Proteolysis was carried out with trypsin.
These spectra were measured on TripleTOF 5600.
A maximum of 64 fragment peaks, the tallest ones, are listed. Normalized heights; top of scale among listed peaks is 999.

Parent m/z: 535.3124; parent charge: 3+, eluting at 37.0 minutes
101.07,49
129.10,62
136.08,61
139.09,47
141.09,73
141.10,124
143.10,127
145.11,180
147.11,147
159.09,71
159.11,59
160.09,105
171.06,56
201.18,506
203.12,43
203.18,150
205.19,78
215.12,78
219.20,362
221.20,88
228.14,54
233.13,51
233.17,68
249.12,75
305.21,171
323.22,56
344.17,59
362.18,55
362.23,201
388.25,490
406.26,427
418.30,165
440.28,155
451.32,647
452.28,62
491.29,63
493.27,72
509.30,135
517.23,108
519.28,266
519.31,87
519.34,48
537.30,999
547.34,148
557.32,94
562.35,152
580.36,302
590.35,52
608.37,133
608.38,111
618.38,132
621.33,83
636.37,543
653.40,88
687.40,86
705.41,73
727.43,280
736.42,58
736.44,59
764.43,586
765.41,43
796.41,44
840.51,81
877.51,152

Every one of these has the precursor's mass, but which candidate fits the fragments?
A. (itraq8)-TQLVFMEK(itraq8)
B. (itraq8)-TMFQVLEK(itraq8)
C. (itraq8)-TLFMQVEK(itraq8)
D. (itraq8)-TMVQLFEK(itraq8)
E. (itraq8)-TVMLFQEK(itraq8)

The peptide is (itraq8)-TMVQLFEK(itraq8) (D).

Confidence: 0.99
Fragment ions: 101.07 immonium Q | 305.21 whole tag | 406.26 b1 | 451.32 y1 | 509.30 a2 | 537.30 b2 | 562.35 y2-H2O | 580.36 y2 | 608.37 a3 | 636.37 b3 | 727.43 y3 | 764.43 b4 | 840.51 y4 | 877.51 b5